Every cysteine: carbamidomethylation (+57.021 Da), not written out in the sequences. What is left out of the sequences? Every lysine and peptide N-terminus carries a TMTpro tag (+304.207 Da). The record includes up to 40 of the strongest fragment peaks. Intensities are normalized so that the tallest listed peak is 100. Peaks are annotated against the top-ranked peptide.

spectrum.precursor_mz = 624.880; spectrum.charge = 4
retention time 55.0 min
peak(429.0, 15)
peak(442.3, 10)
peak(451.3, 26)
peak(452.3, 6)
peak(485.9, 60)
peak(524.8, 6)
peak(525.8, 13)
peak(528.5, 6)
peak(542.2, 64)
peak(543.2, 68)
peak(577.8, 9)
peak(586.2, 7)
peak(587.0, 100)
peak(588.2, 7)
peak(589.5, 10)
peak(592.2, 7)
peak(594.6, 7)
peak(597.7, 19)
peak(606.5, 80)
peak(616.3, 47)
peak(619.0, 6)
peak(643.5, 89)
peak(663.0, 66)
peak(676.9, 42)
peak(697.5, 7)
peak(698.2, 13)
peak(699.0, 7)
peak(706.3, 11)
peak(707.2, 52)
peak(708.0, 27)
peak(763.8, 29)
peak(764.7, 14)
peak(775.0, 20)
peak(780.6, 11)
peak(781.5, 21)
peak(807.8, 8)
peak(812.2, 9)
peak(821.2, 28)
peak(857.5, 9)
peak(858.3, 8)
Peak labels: 451.3 y1, 587.0 y5^2, 643.5 y6^2, 707.2 y7^2, 821.2 y9^2, 442.3 b1, 429.0 b5^2, 542.2 b7^2, 606.5 b8^2, 663.0 b9^2, 807.8 b12^2, 697.5 b10-H2O^2, 485.9 b6^2 or y3^2, 763.8 b11^2 or y8^2, 452.3 y1 M+1
Peptide call: HISTLNIQLSDSKK (confidence 0.99)
Monoisotopic mass: 2495.4893 Da
Share of listed intensity explained: 61%
Cleavages seen: 7 of 13
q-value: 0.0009
Source protein: Myosin-11 (MYH11, P35749)
Protein positions: 1365-1378
Residues whose order the peaks leave open: I2-L5, N6-I7, S10-S12

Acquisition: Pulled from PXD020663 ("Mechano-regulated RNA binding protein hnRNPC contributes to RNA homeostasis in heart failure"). The sample was prepared from Homo sapiens. The study asks how extracellular matrix remodelling in heart failure changes the RNA-binding protein hnRNPC, its localisation to the sarcomeric Z-disk, and alternative splicing. The proteomics part uses hnRNPC immunoprecipitation and TMT-labelled quantitative proteomics. The digest was prepared with trypsin. The mass spectrometer used was Orbitrap Fusion Lumos, with CID as the fragmentation method. Fragment tolerance: 0.5 m/z.